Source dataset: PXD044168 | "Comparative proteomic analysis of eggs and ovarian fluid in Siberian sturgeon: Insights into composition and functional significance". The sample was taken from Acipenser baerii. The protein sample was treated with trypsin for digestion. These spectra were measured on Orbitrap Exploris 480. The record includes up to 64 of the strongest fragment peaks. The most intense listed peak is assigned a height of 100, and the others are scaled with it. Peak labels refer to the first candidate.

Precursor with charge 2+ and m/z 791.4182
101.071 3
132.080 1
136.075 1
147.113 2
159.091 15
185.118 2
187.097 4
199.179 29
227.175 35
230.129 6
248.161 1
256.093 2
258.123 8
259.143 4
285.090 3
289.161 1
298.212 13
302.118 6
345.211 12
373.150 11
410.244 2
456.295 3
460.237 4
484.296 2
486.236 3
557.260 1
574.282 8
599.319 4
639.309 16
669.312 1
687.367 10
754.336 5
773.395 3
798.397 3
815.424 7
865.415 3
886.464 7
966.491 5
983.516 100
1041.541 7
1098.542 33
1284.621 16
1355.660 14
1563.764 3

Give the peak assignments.
101.071  Q immonium
147.113  y1
159.091  W immonium
199.179  a2
227.175  b2
230.129  internal-AW-CO
248.161  y2
258.123  internal-AW
298.212  b3
345.211  y3
373.150  internal-AWD
456.295  a4
460.237  y4
484.296  b4
486.236  internal-LAWD
557.260  y5-NH3
574.282  y5
599.319  b5
639.309  internal-PAQLND
687.367  y6
798.397  y7-NH3
815.424  y7
886.464  y8
966.491  y9-NH3
983.516  y9
1098.542  y10
1284.621  y11
1355.660  y12

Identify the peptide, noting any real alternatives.
LLAWDPAQLNDPTK, near certain

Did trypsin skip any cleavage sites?
It has none.

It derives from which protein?
Zona pellucida sperm-binding protein 3-like (ZP3, A0AAD8D2L1, Acipenser oxyrinchus), residues 254 to 267.

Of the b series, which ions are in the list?
b2, b3, b4 and b5.